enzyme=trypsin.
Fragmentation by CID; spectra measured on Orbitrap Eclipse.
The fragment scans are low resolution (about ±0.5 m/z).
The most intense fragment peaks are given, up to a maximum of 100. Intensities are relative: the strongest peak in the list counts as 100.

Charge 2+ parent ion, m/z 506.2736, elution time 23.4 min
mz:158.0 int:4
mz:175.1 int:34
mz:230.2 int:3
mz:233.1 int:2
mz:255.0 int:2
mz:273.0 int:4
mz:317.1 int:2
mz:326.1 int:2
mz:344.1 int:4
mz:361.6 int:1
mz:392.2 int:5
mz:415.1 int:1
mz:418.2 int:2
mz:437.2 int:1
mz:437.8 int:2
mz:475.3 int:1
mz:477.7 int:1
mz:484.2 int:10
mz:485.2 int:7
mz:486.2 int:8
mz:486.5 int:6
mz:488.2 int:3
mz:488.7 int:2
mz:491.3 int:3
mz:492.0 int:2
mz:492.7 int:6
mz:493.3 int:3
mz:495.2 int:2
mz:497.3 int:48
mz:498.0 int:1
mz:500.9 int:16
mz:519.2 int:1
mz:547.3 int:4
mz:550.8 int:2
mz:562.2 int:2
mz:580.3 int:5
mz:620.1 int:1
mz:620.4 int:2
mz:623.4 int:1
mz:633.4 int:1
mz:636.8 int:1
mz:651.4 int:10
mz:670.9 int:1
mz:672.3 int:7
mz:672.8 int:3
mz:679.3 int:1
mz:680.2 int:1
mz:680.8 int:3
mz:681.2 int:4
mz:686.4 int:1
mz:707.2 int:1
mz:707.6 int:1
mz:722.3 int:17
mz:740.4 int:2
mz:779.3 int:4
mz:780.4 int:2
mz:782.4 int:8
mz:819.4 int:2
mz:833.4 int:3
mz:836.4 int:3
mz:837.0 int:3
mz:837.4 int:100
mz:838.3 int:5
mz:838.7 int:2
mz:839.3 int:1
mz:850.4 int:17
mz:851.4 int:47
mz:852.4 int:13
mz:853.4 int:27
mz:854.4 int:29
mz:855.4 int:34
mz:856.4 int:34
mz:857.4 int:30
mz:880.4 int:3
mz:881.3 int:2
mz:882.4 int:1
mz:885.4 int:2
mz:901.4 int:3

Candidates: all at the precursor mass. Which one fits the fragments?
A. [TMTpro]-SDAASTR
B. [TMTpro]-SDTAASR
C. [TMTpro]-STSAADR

C, i.e. [TMTpro]-STSAADR.

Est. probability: 0.99
Annotation: 175.1 [y1] | 392.2 [b1] | 493.3 [b2] | 580.3 [b3] | 651.4 [b4] | 722.3 [b5] | 837.4 [b6] | 158.0 [y1-NH3] | 273.0 [y2-NH3] | 344.1 [y3-NH3] | 562.2 [b3-H2O] | 497.3 [parent-H2O++] | 838.3 [b6 M+1]